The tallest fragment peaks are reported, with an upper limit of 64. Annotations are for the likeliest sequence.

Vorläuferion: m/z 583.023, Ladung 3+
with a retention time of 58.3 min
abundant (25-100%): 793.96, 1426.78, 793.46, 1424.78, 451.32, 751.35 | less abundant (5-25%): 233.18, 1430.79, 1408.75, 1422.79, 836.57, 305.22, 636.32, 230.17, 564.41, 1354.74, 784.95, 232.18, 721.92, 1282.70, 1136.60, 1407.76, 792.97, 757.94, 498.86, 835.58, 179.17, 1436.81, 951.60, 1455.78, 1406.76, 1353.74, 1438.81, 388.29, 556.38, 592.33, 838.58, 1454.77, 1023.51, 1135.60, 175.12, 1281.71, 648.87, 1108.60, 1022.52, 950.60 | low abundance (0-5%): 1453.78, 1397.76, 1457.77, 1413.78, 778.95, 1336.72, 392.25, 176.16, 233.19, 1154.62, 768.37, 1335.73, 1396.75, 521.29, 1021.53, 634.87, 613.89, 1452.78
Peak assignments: 451.32 [y1], 751.35 [b4], 305.22 [whole tag], 636.32 [b3], 498.86 [y3²⁺], 556.38 [y4²⁺], 648.87 [b6²⁺], 521.29 [b2], 613.89 [y5²⁺]
Candidates: {"(tmtpro)-ESDDLK(tmtpro)K(tmtpro)": 0.75, "(tmtpro)-ESDDK(tmtpro)LK(tmtpro)": 0.10}
The order of two neighbouring residues is in doubt.

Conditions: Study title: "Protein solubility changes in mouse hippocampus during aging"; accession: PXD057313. organism=Mus musculus. Protease used: trypsin. Instrument: Orbitrap Exploris 480; fragmentation: HCD.